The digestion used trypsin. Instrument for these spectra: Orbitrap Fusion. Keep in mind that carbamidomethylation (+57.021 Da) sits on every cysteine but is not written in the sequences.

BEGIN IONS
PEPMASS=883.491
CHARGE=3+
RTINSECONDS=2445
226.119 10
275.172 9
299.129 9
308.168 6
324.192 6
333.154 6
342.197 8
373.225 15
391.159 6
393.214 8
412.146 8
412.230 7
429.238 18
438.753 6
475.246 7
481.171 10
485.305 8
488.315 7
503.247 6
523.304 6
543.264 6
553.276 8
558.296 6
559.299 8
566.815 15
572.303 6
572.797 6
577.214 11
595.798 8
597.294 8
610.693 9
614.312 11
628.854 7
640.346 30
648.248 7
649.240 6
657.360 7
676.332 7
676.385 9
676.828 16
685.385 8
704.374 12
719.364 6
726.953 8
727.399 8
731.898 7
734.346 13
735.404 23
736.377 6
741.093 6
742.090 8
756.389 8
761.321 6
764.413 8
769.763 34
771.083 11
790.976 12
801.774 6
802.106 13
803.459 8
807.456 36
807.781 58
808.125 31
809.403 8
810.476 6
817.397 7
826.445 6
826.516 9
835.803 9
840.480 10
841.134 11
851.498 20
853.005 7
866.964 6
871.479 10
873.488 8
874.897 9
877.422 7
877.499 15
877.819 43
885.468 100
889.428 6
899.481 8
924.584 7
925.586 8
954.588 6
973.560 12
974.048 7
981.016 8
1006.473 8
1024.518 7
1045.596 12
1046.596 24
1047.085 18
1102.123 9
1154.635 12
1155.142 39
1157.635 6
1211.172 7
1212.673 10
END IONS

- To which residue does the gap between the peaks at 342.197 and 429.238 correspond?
  Here the gap is 87.041, a match for serine (S) with its residue mass of 87.032.

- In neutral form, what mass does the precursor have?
  Mass (neutral) 2647.451 Da, computed as (m/z − 1.00728) × 3.

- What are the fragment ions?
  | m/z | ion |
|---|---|
| 877.819 | precursor-NH3 3+ |
| 807.456 | y_22 3+ |
| 769.763 | y_21 3+ |
| 640.346 | y_12 2+ |
| 1046.596 | y_19 2+ |
| 851.498 | y_16 2+ |
| 429.238 | b_4 |
| 877.499 | precursor-H2O 3+ |
| 566.815 | y_11 2+ |
| 704.374 | b_6 |
| 1045.596 | y_10 |
| 1102.123 | y_20-NH3 2+ |
| 676.385 | b_12-H2O 2+ |
| 685.385 | b_12 2+ |
| 342.197 | b_3 |
| 803.459 | y_7 |
| 981.016 | b_18 2+ |
| 488.315 | y_4 |
| 628.854 | b_11 2+ |
| 523.304 | y_10 2+ |
| 572.303 | b_10 2+ |
| 391.159 | int QFD |
| 324.192 | b_3-H2O |
| 558.296 | y_11-NH3 2+ |

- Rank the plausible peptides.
  - EVISQFDKPVLLFSGGKDSITLVR, probability 99%
Looks chimeric with: AIKDADLIVGAVLIPGAK, charge 2, m/z 882.53; its peaks: y_3 275.172, y_5 485.305, b_6 614.312, b_7 727.399, b_8 840.480, y_10 924.584